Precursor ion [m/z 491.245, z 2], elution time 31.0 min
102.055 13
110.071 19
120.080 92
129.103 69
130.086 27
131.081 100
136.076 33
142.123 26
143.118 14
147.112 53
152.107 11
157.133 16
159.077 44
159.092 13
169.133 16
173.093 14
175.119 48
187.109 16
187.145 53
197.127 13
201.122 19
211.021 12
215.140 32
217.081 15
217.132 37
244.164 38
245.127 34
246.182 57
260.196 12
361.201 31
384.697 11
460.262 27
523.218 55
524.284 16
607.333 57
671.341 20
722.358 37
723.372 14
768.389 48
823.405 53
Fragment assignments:
  175.119 y1
  361.201 y2
  460.262 y3
  607.333 y4
  722.358 y5
  823.405 y6
  159.077 b2
  131.081 a2
  120.080 immonium F
  159.092 immonium W
Ranking: {"SATDFVWR": "high, 99%"}
Mods: none | Elemental formula: C45H64N12O13 | Monoisotopic mass: 980.4716 Da | Explained intensity: 38% | Bonds covered: 6 of 7 | Measured neutral mass: 980.475 Da | Order taken from the database: S1-A2

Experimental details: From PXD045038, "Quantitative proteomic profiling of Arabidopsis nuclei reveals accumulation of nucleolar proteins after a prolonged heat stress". Origin (species): Arabidopsis thaliana. Experimental condition: strain: Col-0; material: seedling nuclei; time: 15-day-old seedlings; medium: MS medium with 1% sucrose; extract: nuclear protein extract. The enzyme used for digestion was trypsin. The instrument used was Q Exactive Plus.